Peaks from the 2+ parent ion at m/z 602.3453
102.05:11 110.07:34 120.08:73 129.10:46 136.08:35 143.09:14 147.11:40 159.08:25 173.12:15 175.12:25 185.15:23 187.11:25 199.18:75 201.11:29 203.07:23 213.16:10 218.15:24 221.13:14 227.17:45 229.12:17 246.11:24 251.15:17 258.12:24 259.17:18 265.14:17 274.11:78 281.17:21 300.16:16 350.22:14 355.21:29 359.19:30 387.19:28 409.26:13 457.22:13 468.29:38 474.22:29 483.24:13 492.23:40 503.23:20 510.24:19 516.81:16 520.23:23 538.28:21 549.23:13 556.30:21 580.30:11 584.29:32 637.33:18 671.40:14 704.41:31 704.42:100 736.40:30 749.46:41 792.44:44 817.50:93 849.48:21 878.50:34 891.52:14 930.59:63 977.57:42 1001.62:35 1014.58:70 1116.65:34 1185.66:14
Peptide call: SDAIIHVLHAK [0.99]
Molecular formula: C54H90N16O15
Monoisotopic mass: 1202.6772 Da
Intensity explained: 34%
Bonds covered: 9 of 10
Precursor neutral mass: 1202.676 Da
Specificity: one end was not made by the enzyme
Order taken from the database: A10-K11
Fragment ions:
y6: 704.42
y7: 817.50
y8: 930.59
y4: 468.29
y9: 1001.62
y10: 1116.65
imm H: 110.07
a4: 359.19
b7: 736.40
y3: 355.21
b4: 387.19
y2: 218.15
a3: 246.11
b2: 203.07
b8: 849.48
b6: 637.33
internal-DAI: 300.16
internal-IHV: 350.22
y7^2: 409.26

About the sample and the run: Proteolytic enzyme: trypsin.